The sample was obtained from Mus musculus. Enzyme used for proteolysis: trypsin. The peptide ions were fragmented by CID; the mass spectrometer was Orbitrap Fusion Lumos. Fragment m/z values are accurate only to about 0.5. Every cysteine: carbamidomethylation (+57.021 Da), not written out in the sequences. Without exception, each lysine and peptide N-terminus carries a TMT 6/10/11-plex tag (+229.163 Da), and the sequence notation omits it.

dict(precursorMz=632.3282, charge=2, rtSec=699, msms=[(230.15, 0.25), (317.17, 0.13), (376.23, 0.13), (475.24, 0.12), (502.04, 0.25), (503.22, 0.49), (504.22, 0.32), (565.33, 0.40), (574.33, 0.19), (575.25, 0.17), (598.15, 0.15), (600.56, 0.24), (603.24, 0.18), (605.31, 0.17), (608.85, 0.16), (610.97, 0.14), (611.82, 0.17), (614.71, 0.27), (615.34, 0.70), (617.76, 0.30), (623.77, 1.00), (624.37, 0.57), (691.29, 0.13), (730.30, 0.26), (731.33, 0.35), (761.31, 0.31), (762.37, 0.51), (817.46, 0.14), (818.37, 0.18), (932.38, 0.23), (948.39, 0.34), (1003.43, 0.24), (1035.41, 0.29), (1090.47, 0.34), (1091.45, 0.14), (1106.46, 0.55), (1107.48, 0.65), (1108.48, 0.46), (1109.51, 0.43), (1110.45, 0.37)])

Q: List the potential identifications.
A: SGEAGVSNASR
Probability: 0.98
Other possibilities: none found

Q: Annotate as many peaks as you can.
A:
317.17	b1
475.24	a3
503.22	b3
574.33	b4
603.24	a5
730.30	b6
761.31	y8
817.46	b7

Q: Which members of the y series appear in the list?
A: y8.